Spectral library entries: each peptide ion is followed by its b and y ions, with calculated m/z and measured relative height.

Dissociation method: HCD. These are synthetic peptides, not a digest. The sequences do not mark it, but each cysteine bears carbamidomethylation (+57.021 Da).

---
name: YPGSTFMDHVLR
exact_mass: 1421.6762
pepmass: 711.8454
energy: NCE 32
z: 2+
peak_mz: [175.119, 261.123, 288.203, 318.145, 387.271, 405.177, 459.237, 506.225, 509.761, 524.330, 553.277, 581.787, 630.314, 639.357, 770.398, 899.360, 917.466, 1018.514, 1036.419, 1105.546, 1135.488, 1162.567, 1259.620]
RelativeIntensity: [17, 10, 9, 7, 6, 5, 5, 1, 4, 48, 8, 13, 100, 17, 27, 3, 31, 21, 2, 17, 1, 55, 11]
assignment: ["y1", "b2", "y2", "b3", "y3", "b4", "y7²⁺", "b5", "y8²⁺", "y4", "y9²⁺", "y10²⁺", "y11²⁺", "y5", "y6", "b8", "y7", "y8", "b9", "y9", "b10", "y10", "y11"]

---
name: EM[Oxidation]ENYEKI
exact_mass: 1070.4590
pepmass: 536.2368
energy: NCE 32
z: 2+
peak_mz: [132.102, 260.197, 277.085, 389.239, 471.715, 520.171, 552.303, 666.346, 683.234, 795.388, 942.424]
RelativeIntensity: [30, 100, 25, 30, 5, 7, 32, 30, 11, 62, 6]
assignment: ["y1", "y2", "b2", "y3", "y7²⁺", "b4", "y4", "y5", "b5", "y6", "y7"]

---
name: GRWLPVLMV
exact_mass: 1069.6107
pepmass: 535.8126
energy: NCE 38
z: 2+
peak_mz: [118.086, 214.130, 249.127, 257.150, 305.677, 355.211, 362.211, 400.209, 411.753, 513.293, 610.346, 709.414, 822.498, 953.539]
RelativeIntensity: [14, 9, 35, 1, 18, 4, 3, 6, 1, 30, 8, 100, 88, 9]
assignment: ["y1", "b2", "y2", "b4²⁺", "b5²⁺", "b6²⁺", "y3", "b3", "b7²⁺", "b4", "b5", "b6", "b7", "b8"]

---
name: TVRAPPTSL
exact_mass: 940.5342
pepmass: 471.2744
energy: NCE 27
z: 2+
peak_mz: [132.102, 201.123, 219.134, 263.161, 311.687, 357.224, 362.211, 405.727, 417.234, 428.262, 514.287, 525.314, 585.324, 723.415, 741.425, 810.447]
RelativeIntensity: [62, 15, 100, 20, 21, 9, 8, 29, 8, 16, 15, 10, 10, 100, 18, 70]
assignment: ["y1", "b2", "y2", "b5²⁺", "b6²⁺", "b3", "b7²⁺", "b8²⁺", "y4", "b4", "y5", "b5", "y6", "b7", "y7", "b8"]

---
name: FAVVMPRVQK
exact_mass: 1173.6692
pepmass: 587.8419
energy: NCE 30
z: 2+
peak_mz: [147.113, 219.113, 318.181, 379.721, 417.250, 429.255, 478.789, 514.308, 548.290, 627.394, 758.434, 857.503, 956.571, 1027.608, 1028.571]
RelativeIntensity: [24, 76, 55, 10, 12, 6, 33, 15, 5, 76, 87, 100, 35, 6, 6]
assignment: ["y1", "b2", "b3", "y6²⁺", "b4", "y7²⁺", "y8²⁺", "y9²⁺", "b5", "y5", "y6", "y7", "y8", "y9", "b9"]

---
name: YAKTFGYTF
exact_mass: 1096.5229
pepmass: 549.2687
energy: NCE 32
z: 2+
peak_mz: [166.086, 235.108, 267.134, 466.729, 668.340, 831.404, 863.430, 932.451, 934.467]
RelativeIntensity: [100, 14, 62, 8, 23, 31, 20, 12, 8]
assignment: ["y1", "b2", "y2", "b8²⁺", "b6", "b7", "y7", "b8", "y8"]

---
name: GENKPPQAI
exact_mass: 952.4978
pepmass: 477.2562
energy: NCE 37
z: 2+
peak_mz: [132.102, 187.071, 203.139, 263.635, 301.114, 312.161, 331.198, 428.250, 429.209, 525.303, 526.262, 623.315, 653.398, 751.373, 767.441, 822.410]
RelativeIntensity: [51, 38, 25, 2, 8, 6, 2, 18, 5, 100, 10, 5, 5, 9, 7, 4]
assignment: ["y1", "b2", "y2", "b5²⁺", "b3", "b6²⁺", "y3", "y4", "b4", "y5", "b5", "b6", "y6", "b7", "y7", "b8"]

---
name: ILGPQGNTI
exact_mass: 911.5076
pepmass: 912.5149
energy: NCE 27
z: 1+
peak_mz: [284.197, 509.308, 532.273, 566.330, 629.325, 680.373, 686.347, 781.420, 799.431]
RelativeIntensity: [2, 14, 3, 8, 45, 13, 100, 15, 11]
assignment: ["b3", "b5", "y5", "b6", "y6", "b7", "y7", "b8", "y8"]

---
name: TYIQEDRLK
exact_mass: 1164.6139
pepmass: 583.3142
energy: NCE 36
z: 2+
peak_mz: [147.113, 265.118, 378.202, 394.717, 416.298, 451.259, 531.325, 532.790, 660.367, 788.426, 901.510, 906.432]
RelativeIntensity: [11, 70, 2, 7, 23, 13, 21, 3, 50, 97, 100, 2]
assignment: ["y1", "b2", "b3", "y6²⁺", "y3", "y7²⁺", "y4", "y8²⁺", "y5", "y6", "y7", "b7"]

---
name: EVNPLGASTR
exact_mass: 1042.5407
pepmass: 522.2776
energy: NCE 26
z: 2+
peak_mz: [175.119, 229.118, 276.167, 343.161, 351.201, 363.199, 408.222, 434.236, 440.214, 491.257, 553.298, 604.341, 701.394, 815.437]
RelativeIntensity: [2, 17, 2, 17, 47, 15, 41, 10, 2, 65, 1, 12, 100, 44]
assignment: ["y1", "b2", "y2", "b3", "y7²⁺", "y3", "y8²⁺", "y4", "b4", "y5", "b5", "y6", "y7", "y8"]

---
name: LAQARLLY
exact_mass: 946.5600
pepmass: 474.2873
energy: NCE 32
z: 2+
peak_mz: [182.081, 185.128, 270.666, 295.165, 327.208, 382.227, 540.325, 564.350, 635.388, 653.409, 763.446, 834.483]
RelativeIntensity: [100, 17, 2, 3, 3, 2, 12, 6, 36, 18, 69, 44]
assignment: ["y1", "b2", "b5²⁺", "y2", "b6²⁺", "y6²⁺", "b5", "y4", "y5", "b6", "y6", "y7"]

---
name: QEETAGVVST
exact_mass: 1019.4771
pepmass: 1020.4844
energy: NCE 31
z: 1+
peak_mz: [258.108, 387.151, 488.199, 616.257, 715.326]
RelativeIntensity: [63, 100, 48, 72, 56]
assignment: ["b2", "b3", "b4", "b6", "b7"]